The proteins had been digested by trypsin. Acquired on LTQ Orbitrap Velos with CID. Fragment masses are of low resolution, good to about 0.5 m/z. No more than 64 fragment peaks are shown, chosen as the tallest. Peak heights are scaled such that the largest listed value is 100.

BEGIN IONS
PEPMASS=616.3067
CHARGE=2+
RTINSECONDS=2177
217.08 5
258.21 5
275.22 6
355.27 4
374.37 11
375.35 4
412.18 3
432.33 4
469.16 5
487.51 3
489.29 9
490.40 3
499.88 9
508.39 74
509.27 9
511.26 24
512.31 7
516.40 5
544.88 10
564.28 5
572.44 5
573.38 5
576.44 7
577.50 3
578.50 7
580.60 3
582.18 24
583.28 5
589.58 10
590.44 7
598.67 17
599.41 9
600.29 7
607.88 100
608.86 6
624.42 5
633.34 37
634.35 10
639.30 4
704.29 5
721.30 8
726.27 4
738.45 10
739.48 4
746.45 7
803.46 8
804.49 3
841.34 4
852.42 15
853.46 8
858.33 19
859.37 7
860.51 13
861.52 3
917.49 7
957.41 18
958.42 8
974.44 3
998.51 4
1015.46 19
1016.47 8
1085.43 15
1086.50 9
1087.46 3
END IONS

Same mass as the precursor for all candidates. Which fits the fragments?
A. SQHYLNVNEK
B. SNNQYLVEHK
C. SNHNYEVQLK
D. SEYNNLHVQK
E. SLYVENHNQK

D

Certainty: 0.99
Assigned peaks:
mz,ion
275.22,y2
374.37,y3
511.26,y4
624.42,y5
738.45,y6
852.42,y7
1015.46,y8
508.39,y8^2
217.08,b2
721.30,b6
858.33,b7
957.41,b8
1085.43,b9
998.51,y8-17
704.29,b6-17
841.34,b7-17
375.35,y3 isotope
512.31,y4 isotope
739.48,y6 isotope
853.46,y7 isotope
859.37,b7 isotope
958.42,b8 isotope
1016.47,y8 isotope
1086.50,b9 isotope